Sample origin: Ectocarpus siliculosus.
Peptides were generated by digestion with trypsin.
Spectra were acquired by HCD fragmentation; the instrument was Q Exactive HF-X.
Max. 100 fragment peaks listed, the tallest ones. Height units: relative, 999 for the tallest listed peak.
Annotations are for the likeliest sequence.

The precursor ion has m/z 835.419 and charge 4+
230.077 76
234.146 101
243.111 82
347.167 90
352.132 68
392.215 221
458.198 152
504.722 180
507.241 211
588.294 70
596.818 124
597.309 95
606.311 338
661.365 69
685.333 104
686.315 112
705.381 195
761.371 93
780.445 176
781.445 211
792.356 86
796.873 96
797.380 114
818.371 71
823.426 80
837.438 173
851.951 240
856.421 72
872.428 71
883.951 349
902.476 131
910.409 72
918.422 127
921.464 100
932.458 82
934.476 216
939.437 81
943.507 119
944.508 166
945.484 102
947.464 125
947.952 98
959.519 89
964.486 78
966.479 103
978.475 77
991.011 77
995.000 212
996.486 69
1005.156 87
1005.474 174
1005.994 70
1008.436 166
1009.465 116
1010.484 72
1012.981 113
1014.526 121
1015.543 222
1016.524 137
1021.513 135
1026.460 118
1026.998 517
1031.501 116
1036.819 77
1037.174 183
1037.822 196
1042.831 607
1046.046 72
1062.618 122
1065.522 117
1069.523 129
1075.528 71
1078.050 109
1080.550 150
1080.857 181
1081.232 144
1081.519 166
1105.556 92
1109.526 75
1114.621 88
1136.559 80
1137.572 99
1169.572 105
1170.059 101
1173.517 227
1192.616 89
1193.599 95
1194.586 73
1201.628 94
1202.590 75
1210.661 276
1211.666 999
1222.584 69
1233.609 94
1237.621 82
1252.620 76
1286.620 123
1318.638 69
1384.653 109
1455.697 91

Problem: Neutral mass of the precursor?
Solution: Computed: 3337.647 Da. Method: (m/z − 1.00728) × 4.

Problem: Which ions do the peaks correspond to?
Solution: {"y29 3+": 1042.831, "y6": 606.311, "y4": 392.215, "y5": 507.241, "y7": 705.381, "y30 3+": 1080.550, "y20 2+": 1069.523, "y18 2+": 947.464, "y10": 1065.522, "y15 2+ iso1": 797.380, "y19 2+": 1012.981, "b6-NH3": 686.315, "y13": 1384.653, "y22 2+": 1169.572, "b6-H2O": 685.333, "y27 3+": 966.479, "y2": 234.146, "b21 2+": 1137.572, "y15 2+": 796.873, "b11": 1201.628, "y23 2+": 1233.609, "y14": 1455.697, "y12": 1237.621, "y11": 1136.559, "y9": 964.486, "b8-NH3": 856.421, "y6-H2O": 588.294, "y25 2+": 1318.638}

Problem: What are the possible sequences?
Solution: VINDNFGIKEALMTTVHAM(+15.99)TATQMVVDGTSK
Match confidence: high, 98%
Probably co-isolated: NTNQPVAYPIFTFR, charge 2, m/z 834.43; its peaks: b4 458.198, y6 780.445, y7 943.507, y10 1210.661